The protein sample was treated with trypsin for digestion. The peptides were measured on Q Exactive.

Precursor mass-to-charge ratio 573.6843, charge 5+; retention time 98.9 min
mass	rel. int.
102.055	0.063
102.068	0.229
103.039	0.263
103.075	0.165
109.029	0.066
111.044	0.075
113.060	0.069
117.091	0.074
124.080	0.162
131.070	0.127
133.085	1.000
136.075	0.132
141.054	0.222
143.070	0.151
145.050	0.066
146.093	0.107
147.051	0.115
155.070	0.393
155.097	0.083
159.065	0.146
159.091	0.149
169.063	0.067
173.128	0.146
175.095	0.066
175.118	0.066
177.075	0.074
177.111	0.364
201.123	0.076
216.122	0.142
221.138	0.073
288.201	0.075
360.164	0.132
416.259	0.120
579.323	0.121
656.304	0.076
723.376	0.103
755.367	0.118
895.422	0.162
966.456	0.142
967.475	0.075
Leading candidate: VDWPSAVVEGGSSGSGLLTVAGDGSYQLR (prob. 90%)
Modified residues: none | Calculated mass: 2863.3988 Da | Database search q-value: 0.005 | Observed mass: 2863.385 Da
Matched peaks: 102.055 immonium E; 136.075 immonium Y; 159.091 immonium W; 175.118 y1; 288.201 y2; 416.259 y3; 579.323 y4; 656.304 b6; 723.376 y6; 755.367 b7; 895.422 y8; 966.456 y9